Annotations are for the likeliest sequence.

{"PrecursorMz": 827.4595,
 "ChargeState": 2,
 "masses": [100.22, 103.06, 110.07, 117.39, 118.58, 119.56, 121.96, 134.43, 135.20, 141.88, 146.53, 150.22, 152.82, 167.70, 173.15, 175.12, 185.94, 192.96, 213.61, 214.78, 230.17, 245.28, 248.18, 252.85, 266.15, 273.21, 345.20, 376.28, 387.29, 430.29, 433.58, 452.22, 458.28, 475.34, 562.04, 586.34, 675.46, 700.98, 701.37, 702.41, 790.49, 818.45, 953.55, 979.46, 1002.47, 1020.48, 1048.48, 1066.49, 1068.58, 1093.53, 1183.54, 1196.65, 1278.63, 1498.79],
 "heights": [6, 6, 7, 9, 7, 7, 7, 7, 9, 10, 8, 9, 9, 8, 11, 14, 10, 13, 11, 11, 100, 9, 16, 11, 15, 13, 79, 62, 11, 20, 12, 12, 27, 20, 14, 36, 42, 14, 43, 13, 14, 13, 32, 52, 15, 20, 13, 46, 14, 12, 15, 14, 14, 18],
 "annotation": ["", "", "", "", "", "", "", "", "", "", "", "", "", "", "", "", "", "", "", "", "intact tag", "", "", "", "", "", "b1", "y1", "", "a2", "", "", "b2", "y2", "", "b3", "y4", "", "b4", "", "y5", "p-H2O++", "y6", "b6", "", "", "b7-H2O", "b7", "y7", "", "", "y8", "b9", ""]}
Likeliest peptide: [+229.1629]-DIQDYDSIVK[+229.1629]
Match confidence: 99%
Calculated mass: 1652.9027 Da; Error: +1.1 ppm; Intensity explained: 62%; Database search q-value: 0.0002; Protein match: mitogen-activated protein kinase kinase kinase (MAP3K5, A0A8C0M897); Protein's organism: Canis lupus; Precursor neutral mass: 1652.904 Da

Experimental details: The analysed material came from Canis lupus familiaris. Conditions of this sample: strain: MDCK-II. Enzyme: trypsin. Data acquired on Orbitrap Fusion Lumos.